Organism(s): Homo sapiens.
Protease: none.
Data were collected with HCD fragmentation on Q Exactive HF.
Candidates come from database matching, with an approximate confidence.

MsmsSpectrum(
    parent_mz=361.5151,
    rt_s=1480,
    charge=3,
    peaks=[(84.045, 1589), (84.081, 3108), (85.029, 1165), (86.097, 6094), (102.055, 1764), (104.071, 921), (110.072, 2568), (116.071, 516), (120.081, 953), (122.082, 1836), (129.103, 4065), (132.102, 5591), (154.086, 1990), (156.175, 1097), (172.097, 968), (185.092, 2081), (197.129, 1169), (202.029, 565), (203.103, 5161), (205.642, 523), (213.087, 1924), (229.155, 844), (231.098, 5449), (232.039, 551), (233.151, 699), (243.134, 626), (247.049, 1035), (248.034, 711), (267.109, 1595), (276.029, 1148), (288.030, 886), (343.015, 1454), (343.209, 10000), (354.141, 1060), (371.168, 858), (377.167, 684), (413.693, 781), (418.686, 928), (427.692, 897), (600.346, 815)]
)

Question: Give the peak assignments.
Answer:
mz,ion
132.102,y1 +L
229.155,y2 +P
600.346,y6
267.109,b2 +HE
354.141,b3 +S
377.167,b7^2
427.692,b8^2 +T
418.686,b8-H2O^2
84.045,immonium E-H2O
86.097,immonium L/I
102.055,immonium E
110.072,immonium H

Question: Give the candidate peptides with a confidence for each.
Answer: HESEGGRTPL
Reliability: confident

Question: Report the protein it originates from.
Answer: Ankyrin repeat and KH domain-containing protein 1 (ANKHD1, Q8IWZ3), residues 596 to 605 (shared; other genes: 1).

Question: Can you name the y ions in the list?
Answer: y1, y2 and y6.